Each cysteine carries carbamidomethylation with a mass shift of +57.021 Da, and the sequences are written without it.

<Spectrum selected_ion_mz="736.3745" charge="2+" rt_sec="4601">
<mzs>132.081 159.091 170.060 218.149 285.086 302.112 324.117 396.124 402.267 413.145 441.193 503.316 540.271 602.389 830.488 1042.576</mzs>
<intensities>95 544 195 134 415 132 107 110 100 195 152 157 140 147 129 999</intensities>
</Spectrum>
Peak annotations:
  218.149 y2
  402.267 y4
  503.316 y5
  602.389 y6
  830.488 y8
  1042.576 y10
  302.112 b2
  413.145 b3-NH3
  441.193 int. PDVE
  159.091 imm. W
Possible sequences:
1. WDQPDVEVTAIAK (confidence 99%)
Monoisotopic mass: 1470.7355 Da; Mass error: -0.7 ppm; Share of listed intensity explained: 72%; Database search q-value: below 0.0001; Source protein: cytochrome-c oxidase (MLI01_10610, A0A4Y4B3I5); Position in protein: 110-122; Observed mass: 1470.734 Da

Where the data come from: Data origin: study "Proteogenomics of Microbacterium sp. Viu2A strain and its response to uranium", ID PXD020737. The origin of the sample is Microbacterium sp. The sample: strain: Viu2A. The digest was prepared with trypsin. Instrument: Q Exactive HF.